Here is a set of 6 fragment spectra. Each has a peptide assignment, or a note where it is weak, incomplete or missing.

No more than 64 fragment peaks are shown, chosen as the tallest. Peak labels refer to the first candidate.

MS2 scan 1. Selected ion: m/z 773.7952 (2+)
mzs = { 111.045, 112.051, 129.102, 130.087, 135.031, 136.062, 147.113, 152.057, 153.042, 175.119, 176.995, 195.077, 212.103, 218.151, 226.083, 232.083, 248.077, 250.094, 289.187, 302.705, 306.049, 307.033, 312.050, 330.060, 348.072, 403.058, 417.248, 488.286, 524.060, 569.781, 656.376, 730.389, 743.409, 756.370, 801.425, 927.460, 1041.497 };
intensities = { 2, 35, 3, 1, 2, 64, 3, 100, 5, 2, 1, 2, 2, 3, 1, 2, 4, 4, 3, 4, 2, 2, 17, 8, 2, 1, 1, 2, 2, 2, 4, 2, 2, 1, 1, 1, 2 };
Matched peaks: y1-H2O (129.102), y1-NH3 (130.087), y1 (147.113), y2 (218.151), y3 (289.187), y4 (417.248), y5 (488.286), y12-H3PO4++ (569.781), y7 (656.376), y8 (743.409), y10-H3PO4 (927.460), y11-H3PO4 (1041.497)
Proposed sequence: (+42.01)-ST(+79.97)PNS(+79.97)DSPAAQAAK (tentative, 50%) or (+42.01)-S(+79.97)TPNS(+79.97)DSPAAQAAK (doubtful, 25%) or (+42.01)-ST(+79.97)PNSDS(+79.97)PAAQAAK (doubtful, 10%) or something else (doubtful, 15%)

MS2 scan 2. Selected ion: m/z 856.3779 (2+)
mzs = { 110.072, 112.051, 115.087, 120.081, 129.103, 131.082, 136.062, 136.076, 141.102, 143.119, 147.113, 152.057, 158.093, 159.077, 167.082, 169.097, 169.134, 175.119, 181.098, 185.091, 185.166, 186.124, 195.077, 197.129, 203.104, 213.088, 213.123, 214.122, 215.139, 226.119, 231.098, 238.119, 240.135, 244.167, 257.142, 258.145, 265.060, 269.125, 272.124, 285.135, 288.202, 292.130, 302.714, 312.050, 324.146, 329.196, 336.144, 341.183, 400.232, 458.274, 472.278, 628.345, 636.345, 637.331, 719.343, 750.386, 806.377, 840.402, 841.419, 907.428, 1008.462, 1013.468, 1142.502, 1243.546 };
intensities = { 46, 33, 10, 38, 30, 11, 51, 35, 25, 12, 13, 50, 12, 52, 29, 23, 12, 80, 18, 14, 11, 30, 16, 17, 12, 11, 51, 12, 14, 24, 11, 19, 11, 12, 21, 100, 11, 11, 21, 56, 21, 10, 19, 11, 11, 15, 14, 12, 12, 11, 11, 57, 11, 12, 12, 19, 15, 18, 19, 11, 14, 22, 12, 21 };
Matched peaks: a2 (131.082), y1-NH3 (158.093), b2 (159.077), y1 (175.119), b3-H2O (240.135), b3 (258.145), y2 (288.202), b5 (472.278), y5 (628.345), y8-H3PO4 (841.419), y10-H3PO4 (1013.468), y11-H3PO4 (1142.502), y12-H3PO4 (1243.546)
Proposed sequence: SAVITEGDGSS(+79.97)PNELR (leaning, 75%) or SAVITEGDGS(+79.97)SPNELR (doubtful, 25%)

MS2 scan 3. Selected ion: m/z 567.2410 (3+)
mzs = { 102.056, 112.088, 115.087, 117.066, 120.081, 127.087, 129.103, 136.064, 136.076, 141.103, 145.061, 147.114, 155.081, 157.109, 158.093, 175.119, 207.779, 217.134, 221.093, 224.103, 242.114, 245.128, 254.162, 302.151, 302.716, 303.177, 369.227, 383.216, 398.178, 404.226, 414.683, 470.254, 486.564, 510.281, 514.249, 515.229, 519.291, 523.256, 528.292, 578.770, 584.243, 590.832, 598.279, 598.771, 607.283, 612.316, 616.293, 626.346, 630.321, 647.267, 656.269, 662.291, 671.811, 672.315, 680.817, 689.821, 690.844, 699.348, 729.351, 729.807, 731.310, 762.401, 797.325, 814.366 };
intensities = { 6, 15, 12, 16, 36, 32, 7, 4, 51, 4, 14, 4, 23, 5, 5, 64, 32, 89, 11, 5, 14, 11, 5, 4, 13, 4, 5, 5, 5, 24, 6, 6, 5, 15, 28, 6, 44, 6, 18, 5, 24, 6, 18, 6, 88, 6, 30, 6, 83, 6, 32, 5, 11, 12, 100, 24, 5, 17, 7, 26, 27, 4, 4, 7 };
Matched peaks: imm(E) (102.056), imm(R-NH3) (112.088), a2 (117.066), imm(F) (120.081), GP-CO internal (127.087), b2 (145.061), GP internal (155.081), y1-H2O (157.109), y1-NH3 (158.093), y1 (175.119), PF-CO internal (217.134), b3-H2O (224.103), b3 (242.114), PF internal (245.128), GPF internal (302.151), y2 (303.177), y3 (404.226), y9-H3PO4++ (514.249), y10-H3PO4++ (578.770), y11-H3PO4++ (607.283), y5-H2O (612.316), y5 (630.321), y11-H2O++ (647.267), y11++ (656.269), y12-H3PO4++ (680.817), y6-H3PO4 (699.348), y12++ (729.807), y6 (797.325), y7-H3PO4 (814.366)
Proposed sequence: SGPFGEGRDS(+79.97)PETQR (confident, 99%)

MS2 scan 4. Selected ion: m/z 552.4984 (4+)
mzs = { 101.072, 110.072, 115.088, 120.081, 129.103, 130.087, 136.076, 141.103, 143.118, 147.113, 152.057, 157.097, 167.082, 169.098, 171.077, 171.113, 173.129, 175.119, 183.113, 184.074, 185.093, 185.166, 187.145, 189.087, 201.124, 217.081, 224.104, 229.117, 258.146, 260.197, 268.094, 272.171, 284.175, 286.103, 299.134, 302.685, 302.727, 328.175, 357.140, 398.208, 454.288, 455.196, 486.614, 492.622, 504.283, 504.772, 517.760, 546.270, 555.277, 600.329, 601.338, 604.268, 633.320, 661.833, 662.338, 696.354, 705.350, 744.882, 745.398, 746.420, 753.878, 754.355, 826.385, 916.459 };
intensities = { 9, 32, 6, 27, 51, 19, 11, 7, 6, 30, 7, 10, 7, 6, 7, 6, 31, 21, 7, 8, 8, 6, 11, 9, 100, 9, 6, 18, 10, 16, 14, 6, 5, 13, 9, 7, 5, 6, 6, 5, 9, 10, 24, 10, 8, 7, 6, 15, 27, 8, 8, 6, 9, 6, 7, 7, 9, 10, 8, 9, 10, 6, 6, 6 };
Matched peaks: imm(H) (110.072), y1-H2O (129.103), y1-NH3 (130.087), y1 (147.113), a2 (201.124), b2 (229.117), y2 (284.175), PSGG internal (299.134), GGGR internal (328.175), y12-H3PO4++ (555.277), y12++ (604.268), y14-H3PO4++ (633.320), y15-H3PO4++ (661.833), y15-H3PO4++ iso1 (662.338), y16-H3PO4++ (705.350), y17-H3PO4++ (753.878)
Proposed sequence: DLDTSAPSGGVGGGRPS(+79.97)SSTGHK (doubtful, 25%) or DLDTSAPSGGVGGGRPSSS(+79.97)TGHK (doubtful, 25%) or DLDTSAPSGGVGGGRPSS(+79.97)STGHK (doubtful, 25%) or DLDTSAPSGGVGGGRPSSST(+79.97)GHK (doubtful, 15%)

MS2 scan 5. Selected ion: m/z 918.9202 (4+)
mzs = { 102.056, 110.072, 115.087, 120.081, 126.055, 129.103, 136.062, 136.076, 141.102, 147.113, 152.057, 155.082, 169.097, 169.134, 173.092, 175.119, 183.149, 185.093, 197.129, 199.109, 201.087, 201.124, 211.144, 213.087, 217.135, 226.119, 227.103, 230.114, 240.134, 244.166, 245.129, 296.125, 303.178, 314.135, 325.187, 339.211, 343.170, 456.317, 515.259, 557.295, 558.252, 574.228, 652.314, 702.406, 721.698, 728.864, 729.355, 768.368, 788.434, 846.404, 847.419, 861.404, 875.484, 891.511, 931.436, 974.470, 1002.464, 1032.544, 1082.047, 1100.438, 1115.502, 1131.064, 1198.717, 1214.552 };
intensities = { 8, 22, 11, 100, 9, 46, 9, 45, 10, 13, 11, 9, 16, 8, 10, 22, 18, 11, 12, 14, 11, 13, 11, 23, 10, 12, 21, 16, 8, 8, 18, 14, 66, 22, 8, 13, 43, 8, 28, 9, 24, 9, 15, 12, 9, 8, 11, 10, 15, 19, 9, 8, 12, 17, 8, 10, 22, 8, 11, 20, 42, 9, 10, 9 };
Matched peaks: imm(E) (102.056), imm(H) (110.072), imm(F) (120.081), imm(Y) (136.076), AP-CO internal (141.102), PG internal (155.082), AP internal (169.097), y1 (175.119), IP-CO internal (183.149), SP internal (185.093), TP internal (199.109), IP internal (211.144), PD internal (213.087), PF-CO internal (217.135), PF internal (245.129), PDT-H2O internal (296.125), y2 (303.178), PDT internal (314.135), b3-H3PO4 (339.211), y4 (515.259), y10++ (558.252), y5 (652.314), y21+++ (721.698), b8-H3PO4 (768.368), y7 (846.404), b9-H3PO4 (931.436), b10-H3PO4 (1002.464), y21++ (1082.047), b10 (1100.438), y10 (1115.502), b12-H3PO4 (1214.552)
Proposed sequence: RLS(+79.97)GEGEGYAPDTPPPGLASPAPFIPGDGHHPDQR (fairly confident, 90%)

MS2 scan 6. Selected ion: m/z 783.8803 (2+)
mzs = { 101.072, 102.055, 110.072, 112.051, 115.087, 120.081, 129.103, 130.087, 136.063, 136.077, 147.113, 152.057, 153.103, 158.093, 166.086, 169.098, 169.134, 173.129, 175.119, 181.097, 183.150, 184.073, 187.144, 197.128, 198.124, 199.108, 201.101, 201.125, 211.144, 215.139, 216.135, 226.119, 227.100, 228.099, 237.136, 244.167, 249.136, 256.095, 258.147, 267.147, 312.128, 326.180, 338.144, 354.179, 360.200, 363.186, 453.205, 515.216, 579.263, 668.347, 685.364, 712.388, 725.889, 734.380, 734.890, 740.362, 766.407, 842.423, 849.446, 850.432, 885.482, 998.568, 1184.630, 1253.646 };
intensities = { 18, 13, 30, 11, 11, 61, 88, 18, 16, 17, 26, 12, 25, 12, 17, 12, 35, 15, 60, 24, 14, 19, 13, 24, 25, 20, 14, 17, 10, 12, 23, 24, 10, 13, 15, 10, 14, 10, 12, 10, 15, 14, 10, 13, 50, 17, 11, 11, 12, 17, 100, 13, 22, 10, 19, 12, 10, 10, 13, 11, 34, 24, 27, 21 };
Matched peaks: imm(E) (102.055), y1-NH3 (158.093), y1 (175.119), b2-H2O (198.124), b2-NH3 (199.108), b2 (216.135), y3 (360.200), y6 (685.364), parent-H3PO4++ (734.890), y8 (885.482), y9 (998.568), y11 (1184.630), y12-H3PO4 (1253.646)
Proposed sequence: KSS(+79.97)GELTVPLDNAR (fairly confident, 95%)

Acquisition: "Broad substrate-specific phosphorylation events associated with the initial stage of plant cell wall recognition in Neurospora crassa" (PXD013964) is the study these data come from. The biological source of the sample is Neurospora crassa. The proteins had been digested by trypsin. The spectra were recorded on Q Exactive.